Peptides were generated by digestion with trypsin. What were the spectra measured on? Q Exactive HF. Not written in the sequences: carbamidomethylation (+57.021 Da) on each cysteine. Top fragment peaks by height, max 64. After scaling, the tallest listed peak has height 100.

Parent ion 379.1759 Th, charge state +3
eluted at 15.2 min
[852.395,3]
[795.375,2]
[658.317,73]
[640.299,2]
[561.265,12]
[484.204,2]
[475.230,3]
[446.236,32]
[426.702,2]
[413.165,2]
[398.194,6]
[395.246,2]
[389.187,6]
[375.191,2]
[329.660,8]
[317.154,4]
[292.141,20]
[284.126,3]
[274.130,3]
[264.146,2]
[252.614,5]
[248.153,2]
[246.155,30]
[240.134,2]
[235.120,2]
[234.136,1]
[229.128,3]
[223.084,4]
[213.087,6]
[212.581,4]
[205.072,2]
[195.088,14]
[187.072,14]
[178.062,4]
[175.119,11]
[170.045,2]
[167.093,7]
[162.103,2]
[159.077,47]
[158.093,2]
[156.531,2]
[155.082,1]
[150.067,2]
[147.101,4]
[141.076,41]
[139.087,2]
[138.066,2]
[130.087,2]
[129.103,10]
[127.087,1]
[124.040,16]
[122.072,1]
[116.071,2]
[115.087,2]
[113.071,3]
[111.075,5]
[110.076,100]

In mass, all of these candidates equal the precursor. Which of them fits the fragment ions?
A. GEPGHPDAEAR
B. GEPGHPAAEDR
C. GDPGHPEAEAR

Candidate A: GEPGHPDAEAR. The b and y ion matches total 13 for A, 11 for B and 3 for C.

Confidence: 0.99
Labelled peaks: 127.087 = internal PG-CO; 155.082 = internal PG; 158.093 = y1-NH3; 159.077 = a2; 167.093 = internal GH-CO; 175.119 = y1; 187.072 = b2; 195.088 = internal GH; 213.087 = internal PD; 229.128 = y2-NH3; 235.120 = internal HP; 246.155 = y2; 284.126 = b3; 292.141 = internal PGH; 317.154 = y9(3+); 329.660 = y6(2+); 389.187 = y7-H2O(2+); 398.194 = y7(2+); 413.165 = internal PDAE; 426.702 = y8(2+); 446.236 = y4; 475.230 = y9(2+); 484.204 = internal PDAEA; 561.265 = y5; 640.299 = y6-H2O; 658.317 = y6; 795.375 = y7; 852.395 = y8